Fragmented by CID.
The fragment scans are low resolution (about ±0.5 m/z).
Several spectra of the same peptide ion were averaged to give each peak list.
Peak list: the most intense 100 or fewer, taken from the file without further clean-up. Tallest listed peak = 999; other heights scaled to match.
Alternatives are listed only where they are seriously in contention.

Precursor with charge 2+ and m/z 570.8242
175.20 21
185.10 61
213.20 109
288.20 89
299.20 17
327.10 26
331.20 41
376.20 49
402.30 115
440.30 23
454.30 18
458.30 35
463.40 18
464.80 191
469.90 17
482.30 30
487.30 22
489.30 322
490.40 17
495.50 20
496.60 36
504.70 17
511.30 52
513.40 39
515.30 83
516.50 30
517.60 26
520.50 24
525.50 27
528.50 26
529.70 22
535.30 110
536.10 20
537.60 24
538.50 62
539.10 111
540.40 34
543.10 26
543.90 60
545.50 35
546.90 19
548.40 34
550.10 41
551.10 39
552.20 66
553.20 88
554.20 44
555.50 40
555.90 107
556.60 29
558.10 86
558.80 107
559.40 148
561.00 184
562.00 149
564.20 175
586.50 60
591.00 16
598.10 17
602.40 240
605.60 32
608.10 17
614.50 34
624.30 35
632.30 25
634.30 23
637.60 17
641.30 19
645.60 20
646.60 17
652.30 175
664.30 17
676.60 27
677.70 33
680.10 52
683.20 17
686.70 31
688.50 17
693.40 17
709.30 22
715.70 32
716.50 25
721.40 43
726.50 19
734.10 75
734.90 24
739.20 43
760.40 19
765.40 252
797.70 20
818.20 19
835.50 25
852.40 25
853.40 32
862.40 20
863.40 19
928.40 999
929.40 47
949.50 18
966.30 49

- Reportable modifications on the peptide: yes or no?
  Modifications to report: none.

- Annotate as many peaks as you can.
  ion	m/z
y(1)	175.20
y(2)	288.20
y(3)	402.30
y(4)	489.30
y(5)	602.40
y(6)	765.40
y(7)	928.40
y(7)^2	464.80
b(2)	213.20
b(3)	376.20
b(5)	652.30
b(7)	853.40
b(5)-18	634.30
b(6)-18	721.40
b(7)-18	835.50
a(2)	185.10
a(4)	511.30
y(4)+i	490.40
y(7)+i	929.40

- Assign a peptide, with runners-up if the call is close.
  IVYYLSNLR - 0.99

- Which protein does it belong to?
  Probable fructose-2,6-bisphosphatase C732.02c (SPAC732.02c, Q9URZ7), residues 195 to 203.

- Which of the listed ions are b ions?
  b2, b3, b5 and b7.

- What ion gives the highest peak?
  The ion y(7) accounts for m/z 928.40: the last 7 residues (YYLSNLR), charge 1+.

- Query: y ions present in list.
  y1, y2, y3, y4, y5, y6 and y7.